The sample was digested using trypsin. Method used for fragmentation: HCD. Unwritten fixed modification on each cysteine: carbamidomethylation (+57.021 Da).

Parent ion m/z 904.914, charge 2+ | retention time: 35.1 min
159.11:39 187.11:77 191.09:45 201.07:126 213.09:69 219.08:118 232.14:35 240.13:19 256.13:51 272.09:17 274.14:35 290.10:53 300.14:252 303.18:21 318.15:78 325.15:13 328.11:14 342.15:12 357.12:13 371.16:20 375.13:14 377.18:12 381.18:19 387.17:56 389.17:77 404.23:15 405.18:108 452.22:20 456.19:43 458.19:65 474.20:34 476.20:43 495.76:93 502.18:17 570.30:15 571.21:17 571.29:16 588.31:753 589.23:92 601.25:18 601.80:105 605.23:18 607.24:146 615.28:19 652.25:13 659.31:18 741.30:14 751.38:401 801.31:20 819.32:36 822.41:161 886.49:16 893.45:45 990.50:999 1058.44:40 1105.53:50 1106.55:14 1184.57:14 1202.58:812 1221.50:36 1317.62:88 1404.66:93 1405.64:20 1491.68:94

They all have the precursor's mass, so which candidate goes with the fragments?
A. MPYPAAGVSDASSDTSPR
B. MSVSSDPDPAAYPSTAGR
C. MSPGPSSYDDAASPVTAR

B
Matching the b and y ions to the spectrum gives 0 for A, 21 for B and 1 for C.

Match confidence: confident
Annotated peaks: 159.11 = int. SV-CO | 187.11 = int. SV | 191.09 = a2 | 201.07 = b2-H2O | 213.09 = int. DP | 219.08 = b2 | 232.14 = y2 | 240.13 = int. PAA | 256.13 = int. SVS-H2O | 272.09 = int. SSD-H2O | 274.14 = int. SVS | 290.10 = int. SSD | 300.14 = b3-H2O | 303.18 = y3 | 318.15 = b3 | 328.11 = int. DPD | 377.18 = a4 | 381.18 = int. PDPA | 387.17 = b4-H2O | 389.17 = int. VSSD | 404.23 = y4 | 405.18 = b4 | 452.22 = int. PDPAA | 474.20 = b5-H2O | 495.76 = y10^2 | 570.30 = y6-H2O | 571.29 = y6-NH3 | 588.31 = y6 | 589.23 = b6-H2O | 601.80 = y12^2 | 607.24 = b6 | 615.28 = int. PDPAAY | 659.31 = y13^2 | 751.38 = y7 | 801.31 = b8-H2O | 819.32 = b8 | 822.41 = y8 | 893.45 = y9 | 990.50 = y10 | 1058.44 = b11 | 1105.53 = y11 | 1184.57 = y12-H2O | 1202.58 = y12 | 1317.62 = y13 | 1491.68 = y15